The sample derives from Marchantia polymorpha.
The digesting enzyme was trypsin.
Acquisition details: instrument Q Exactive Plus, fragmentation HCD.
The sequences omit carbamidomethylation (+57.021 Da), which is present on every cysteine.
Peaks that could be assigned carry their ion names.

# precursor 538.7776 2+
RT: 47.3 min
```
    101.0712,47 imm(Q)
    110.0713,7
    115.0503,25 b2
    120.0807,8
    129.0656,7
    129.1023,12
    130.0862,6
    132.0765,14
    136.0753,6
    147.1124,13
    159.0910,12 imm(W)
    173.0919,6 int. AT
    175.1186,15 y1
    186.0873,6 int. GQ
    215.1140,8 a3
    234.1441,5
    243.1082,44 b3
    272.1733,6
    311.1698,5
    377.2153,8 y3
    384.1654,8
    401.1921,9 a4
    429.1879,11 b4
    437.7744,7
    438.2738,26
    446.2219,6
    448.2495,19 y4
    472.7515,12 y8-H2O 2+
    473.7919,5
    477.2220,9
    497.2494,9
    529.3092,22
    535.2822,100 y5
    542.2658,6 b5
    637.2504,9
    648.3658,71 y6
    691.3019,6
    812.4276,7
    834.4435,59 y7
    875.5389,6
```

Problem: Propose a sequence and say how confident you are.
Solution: GGQWLSATTR
How sure: 0.99

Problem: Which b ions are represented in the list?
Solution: b2, b3, b4 and b5.

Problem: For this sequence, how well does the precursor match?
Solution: The mass error is -0.4 ppm, as the calculated m/z is 538.7778.